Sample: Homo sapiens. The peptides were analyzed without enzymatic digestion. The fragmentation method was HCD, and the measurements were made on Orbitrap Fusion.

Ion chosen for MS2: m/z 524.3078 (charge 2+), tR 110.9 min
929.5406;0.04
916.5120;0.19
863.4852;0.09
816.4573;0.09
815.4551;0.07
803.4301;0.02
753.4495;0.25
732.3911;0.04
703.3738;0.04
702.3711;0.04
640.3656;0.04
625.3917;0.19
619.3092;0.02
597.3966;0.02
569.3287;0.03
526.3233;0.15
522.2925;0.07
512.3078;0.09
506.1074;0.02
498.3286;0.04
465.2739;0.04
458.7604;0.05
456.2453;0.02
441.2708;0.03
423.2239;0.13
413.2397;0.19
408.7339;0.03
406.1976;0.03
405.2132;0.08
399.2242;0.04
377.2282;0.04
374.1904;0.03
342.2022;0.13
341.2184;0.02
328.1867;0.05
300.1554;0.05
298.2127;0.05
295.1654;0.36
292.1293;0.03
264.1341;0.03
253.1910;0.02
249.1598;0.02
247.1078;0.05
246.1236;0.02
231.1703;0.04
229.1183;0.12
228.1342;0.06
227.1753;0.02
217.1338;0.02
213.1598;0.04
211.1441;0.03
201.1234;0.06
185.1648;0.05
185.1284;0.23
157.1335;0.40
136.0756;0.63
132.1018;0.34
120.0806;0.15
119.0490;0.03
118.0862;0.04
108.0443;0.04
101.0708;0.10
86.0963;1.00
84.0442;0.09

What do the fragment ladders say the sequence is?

Precursor (2+) at m/z 524.3078: neutral mass 1046.601 Da.

Take water plus a proton (19.018) as the start and read the y series from the C-terminus:
y1 132.1018: +113.0840 = L/I
y2 295.1654: +163.0636 = Y
y3 423.2239: +128.0585 = Q
y4 522.2925: +99.0686 = V
y(n) 863.4852: +341.1927 = residues not identified by this step
Spacing between the final y ion and MH+: 184.12 = a gap that may be A + L/I (this step gives no order)

b series read N-terminus first; origin at a proton (1.007):
b2 185.1284: +184.1211 = a gap that may be A + L/I (this step gives no order)
b3 298.2127: +113.0843 = L/I
b4 413.2397: +115.0270 = D
b5 526.3233: +113.0836 = L/I
b6 625.3917: +99.0684 = V
b7 753.4495: +128.0578 = Q
b8 916.5120: +163.0625 = Y
Delta mass, final b ion to full peptide (MH+ minus water): 113.09 = L/I

What the steps support is [184.1211]LDLVQYL; they leave the rest open. Read L as L or I.

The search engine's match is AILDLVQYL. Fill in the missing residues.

Gap 184.1211 -> AI (184.121)
Its calculated mass is 1046.601 Da, and the precursor gives 1046.601.

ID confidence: confident, 99%
Peak labels: 132.1018: y1, 295.1654: y2, 423.2239: y3, 522.2925: y4, 863.4852: y7, 185.1284: b2, 298.2127: b3, 413.2397: b4, 526.3233: b5, 625.3917: b6, 753.4495: b7, 916.5120: b8, 405.2132: y3-H2O, 406.1976: y3-NH3, 732.3911: y6-H2O, 157.1335: a2, 498.3286: a5, 597.3966: a6, 185.1648: int. LV-CO, 201.1234: int. LD-CO, 213.1598: int. LV, 227.1753: int. IL, 228.1342: int. VQ, 229.1183: int. LD, 264.1341: int. QY-CO, 292.1293: int. QY, 328.1867: int. DLV, 341.2184: int. LVQ, 342.2022: int. ILD, 441.2708: int. LDLV, 456.2453: int. DLVQ, 84.0442: imm(Q-NH3), 86.0963: imm(L/I), 101.0708: imm(Q), 136.0756: imm(Y)